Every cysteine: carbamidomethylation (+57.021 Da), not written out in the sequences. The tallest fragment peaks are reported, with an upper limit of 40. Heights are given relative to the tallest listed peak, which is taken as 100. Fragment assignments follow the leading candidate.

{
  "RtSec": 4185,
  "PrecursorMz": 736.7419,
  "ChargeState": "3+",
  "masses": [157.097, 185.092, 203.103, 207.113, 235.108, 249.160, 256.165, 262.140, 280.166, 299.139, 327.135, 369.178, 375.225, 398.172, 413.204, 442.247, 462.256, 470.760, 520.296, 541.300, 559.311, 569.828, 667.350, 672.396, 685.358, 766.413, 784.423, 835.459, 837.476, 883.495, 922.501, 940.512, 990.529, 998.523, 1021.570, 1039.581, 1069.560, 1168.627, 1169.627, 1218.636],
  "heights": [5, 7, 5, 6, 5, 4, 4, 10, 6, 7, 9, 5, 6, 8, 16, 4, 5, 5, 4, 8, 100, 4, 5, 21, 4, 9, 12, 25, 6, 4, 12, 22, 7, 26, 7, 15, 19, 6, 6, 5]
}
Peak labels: none made
Proposed peptides: unknown
Observed mass: 2207.204 Da

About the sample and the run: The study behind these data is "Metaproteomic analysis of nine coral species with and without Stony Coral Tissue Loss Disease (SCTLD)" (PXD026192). Enzyme used for proteolysis: trypsin. Spectra were acquired on Orbitrap Fusion Lumos.